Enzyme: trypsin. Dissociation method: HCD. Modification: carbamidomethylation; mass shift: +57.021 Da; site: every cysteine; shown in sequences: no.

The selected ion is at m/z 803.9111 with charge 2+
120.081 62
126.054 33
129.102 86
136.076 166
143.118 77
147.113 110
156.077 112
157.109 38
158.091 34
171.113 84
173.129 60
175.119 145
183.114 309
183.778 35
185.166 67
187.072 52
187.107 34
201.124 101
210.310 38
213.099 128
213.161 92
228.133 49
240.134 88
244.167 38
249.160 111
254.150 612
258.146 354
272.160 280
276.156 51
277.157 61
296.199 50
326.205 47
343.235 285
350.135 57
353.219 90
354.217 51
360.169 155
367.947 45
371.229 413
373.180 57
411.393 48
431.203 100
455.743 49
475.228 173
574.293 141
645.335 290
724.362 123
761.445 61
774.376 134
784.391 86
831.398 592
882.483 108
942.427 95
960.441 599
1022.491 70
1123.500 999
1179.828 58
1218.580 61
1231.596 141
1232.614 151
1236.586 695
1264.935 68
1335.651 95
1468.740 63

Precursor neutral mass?
Applying (m/z − 1.00728) × 2 yields 1605.808 Da.

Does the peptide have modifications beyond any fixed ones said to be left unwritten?
No, none to report.

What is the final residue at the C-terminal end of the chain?
Arginine, symbol R.

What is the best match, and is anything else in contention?
ISAVLYEGEAVNGER
Confidence: high
Close rivals: none close

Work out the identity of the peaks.
136.076 (Imm-Y); 143.118 (internal AV-CO); 157.109 (y1-H2O); 158.091 (y1-NH3); 171.113 (internal AV); 173.129 (a2); 175.119 (y1); 183.114 (b2-H2O); 185.166 (internal VL-CO); 187.072 (internal EG); 201.124 (b2); 213.161 (internal VL); 240.134 (internal SAV-H2O); 244.167 (a3); 249.160 (internal LY-CO); 254.150 (b3-H2O); 258.146 (internal SAV); 272.160 (b3); 277.157 (internal LY); 343.235 (a4); 350.135 (internal YEG); 353.219 (b4-H2O); 371.229 (b4); 475.228 (y4); 574.293 (y5); 645.335 (y6); 774.376 (y7); 831.398 (y8); 942.427 (y9-H2O); 960.441 (y9); 1123.500 (y10); 1218.580 (y11-H2O); 1236.586 (y11); 1335.651 (y12)

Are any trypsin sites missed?
Count: 0.

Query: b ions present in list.
b2, b3 and b4.

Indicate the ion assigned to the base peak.
For m/z 1123.500, the assignment is y10: the last 10 residues (YEGEAVNGER), charge 1+.